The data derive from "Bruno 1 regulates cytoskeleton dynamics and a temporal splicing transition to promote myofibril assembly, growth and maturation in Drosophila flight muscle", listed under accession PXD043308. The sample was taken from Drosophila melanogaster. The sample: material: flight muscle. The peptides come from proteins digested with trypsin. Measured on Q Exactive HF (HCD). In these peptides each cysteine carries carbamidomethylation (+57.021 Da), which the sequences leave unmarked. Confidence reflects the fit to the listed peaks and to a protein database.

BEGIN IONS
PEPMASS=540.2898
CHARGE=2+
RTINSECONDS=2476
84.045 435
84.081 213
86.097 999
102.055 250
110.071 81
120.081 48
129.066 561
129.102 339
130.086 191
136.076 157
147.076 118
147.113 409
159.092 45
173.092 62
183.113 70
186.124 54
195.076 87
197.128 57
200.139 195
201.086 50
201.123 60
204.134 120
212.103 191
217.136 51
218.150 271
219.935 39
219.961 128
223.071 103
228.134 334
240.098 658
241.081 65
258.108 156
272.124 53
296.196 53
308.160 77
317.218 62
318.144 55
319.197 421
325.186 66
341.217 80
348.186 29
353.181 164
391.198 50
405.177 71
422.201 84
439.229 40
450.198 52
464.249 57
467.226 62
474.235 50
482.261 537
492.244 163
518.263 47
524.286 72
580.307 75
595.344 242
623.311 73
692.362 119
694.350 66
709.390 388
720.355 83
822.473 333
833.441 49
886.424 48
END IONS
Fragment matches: 84.045 imm E-H2O; 84.081 imm K-NH3; 86.097 imm L/I; 102.055 a(1)+; 129.102 y(1)-H2O+; 130.086 y(1)-NH3+; 136.076 imm Y; 147.113 y(1)+; 173.092 TA internal; 200.139 y(2)-H2O+; 201.123 y(2)-NH3+; 218.150 y(2)+; 228.134 LN internal; 240.098 b(2)-H2O+; 241.081 b(2)-NH3+; 258.108 b(2)+; 319.197 y(3)+; 341.217 LNI internal; 353.181 b(3)-H2O+; 391.198 NIY internal; 464.249 y(4)-H2O+; 467.226 b(4)-H2O+; 482.261 y(4)+; 492.244 NIYT internal; 580.307 b(5)-H2O+; 595.344 y(5)+; 692.362 y(6)-NH3+; 709.390 y(6)+; 822.473 y(7)+
Leading candidate: EQLNIYTAK
Probability: 0.99
Alternative assignments: none
Modifications: none | Calculated monoisotopic mass: 1078.5659 Da | Mass error: -0.8 ppm | Matched intensity: 72% | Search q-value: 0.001 | Taxon: Drosophila melanogaster | Residues the ladder does not order: E1-Q2